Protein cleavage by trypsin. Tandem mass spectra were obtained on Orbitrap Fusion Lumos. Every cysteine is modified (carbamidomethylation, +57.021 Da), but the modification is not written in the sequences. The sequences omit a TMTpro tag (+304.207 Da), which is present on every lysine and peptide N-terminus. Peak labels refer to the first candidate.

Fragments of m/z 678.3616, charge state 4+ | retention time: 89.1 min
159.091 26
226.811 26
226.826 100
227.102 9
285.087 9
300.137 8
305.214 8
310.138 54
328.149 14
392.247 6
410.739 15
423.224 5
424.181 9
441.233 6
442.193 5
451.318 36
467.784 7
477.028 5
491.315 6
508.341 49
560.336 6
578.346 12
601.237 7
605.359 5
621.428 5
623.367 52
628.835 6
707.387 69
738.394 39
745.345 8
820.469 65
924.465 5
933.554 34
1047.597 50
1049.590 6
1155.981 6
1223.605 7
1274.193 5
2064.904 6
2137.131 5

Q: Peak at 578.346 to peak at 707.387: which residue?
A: Measured gap 129.041 versus residue mass 129.043: a match to glutamate (E).

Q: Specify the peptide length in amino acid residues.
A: Residues: 19.

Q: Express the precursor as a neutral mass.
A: The m/z less the proton mass (1.00728), all multiplied by 4, is 2709.417 Da.

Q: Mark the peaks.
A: 451.318: y1+ +K | 508.341: y2+ +G | 623.367: y3+ +N[+0.9840] | 738.394: y4+ +D | 924.465: y5+ +W | 1223.605: y8+ +PMA | 392.247: b1+ +S | 491.315: b2+ +V | 578.346: b3+ +S | 707.387: b4+ +E | 820.469: b5+ +L | 933.554: b6+ +L | 1047.597: b7+ +N | 605.359: y3-H2O+ | 560.336: b3-H2O+ | 227.102: internal PE | 300.137: internal PMA | 310.138: internal PET-H2O | 328.149: internal PET | 441.233: internal PETL | 442.193: internal NPET | 159.091: W immonium | 305.214: intact tag

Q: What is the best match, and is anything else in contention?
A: {"SVSELLNPETLPMAWDN[+0.9840]GK": "99%"}

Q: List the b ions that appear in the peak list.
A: b1, b2, b3, b4, b5, b6 and b7.

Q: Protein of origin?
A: Uncharacterized protein (Bd2211, Q6ML12), residues 79 to 97.

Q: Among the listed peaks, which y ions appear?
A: y1, y2, y3, y4, y5 and y8.